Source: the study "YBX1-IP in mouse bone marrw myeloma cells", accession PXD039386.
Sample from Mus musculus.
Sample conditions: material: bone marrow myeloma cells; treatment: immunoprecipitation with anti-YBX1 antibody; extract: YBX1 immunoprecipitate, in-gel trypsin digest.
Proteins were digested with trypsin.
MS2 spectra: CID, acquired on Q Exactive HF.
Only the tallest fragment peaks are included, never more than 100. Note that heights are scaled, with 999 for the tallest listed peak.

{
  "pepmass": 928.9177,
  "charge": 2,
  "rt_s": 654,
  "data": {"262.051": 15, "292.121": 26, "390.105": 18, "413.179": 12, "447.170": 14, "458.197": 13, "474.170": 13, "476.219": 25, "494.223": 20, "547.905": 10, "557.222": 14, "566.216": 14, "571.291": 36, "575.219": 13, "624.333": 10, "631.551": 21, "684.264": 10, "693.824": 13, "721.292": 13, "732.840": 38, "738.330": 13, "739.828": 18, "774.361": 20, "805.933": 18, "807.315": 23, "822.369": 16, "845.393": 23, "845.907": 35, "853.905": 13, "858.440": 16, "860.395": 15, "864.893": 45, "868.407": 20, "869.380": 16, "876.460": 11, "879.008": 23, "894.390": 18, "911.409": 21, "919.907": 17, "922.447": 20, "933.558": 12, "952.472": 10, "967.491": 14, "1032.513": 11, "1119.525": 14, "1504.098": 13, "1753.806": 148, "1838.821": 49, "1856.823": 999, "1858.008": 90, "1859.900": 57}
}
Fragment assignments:
y4: 571.29
y7 +SSL: 858.44
y9 +SS: 1032.51
y10 +S: 1119.53
y13^2 +TDE: 732.84
y15^2 +YT: 864.89
b5: 494.22
y14-H2O^2: 774.36
b5-H2O: 476.22
b8-H2O: 807.32
prec-H2O^2: 919.91
prec: 1856.82
Suggested sequence: AGYTTDESSSSSLH(+57.02)TTR (confidence 35%)
Measured neutral mass: 1855.821 Da